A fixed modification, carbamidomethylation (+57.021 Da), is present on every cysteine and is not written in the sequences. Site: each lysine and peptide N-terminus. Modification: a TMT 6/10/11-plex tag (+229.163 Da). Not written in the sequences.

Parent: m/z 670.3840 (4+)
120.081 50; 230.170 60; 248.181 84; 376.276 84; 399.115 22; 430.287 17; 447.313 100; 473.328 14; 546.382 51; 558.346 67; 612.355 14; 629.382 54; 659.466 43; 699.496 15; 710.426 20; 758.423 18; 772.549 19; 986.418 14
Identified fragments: 447.313 y(2); 376.276 y(1); 558.346 b(3); 230.170 intact tag; 629.382 b(4); 546.382 y(3); 659.466 y(4); 772.549 y(5); 758.423 b(5); 430.287 b(2); 612.355 b(4)-NH3
Likeliest peptide: ISQAEEDDQQLLGHLLLVAK
Chance of being right: 0.90
Mods: only the fixed ones; Formula: C113[13C]8H202N28[15N]2O37; Monoisotopic mass: 2677.5056 Da; Backbone bonds with an ion: 9 of 19; Neutral mass: 2677.507 Da; Residues the ladder does not order: I1-S2, E6-L15

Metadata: Sample source (organism): Mus musculus. Conditions of this sample: material: liver. The sample was digested using trypsin. MS used: Q Exactive HF.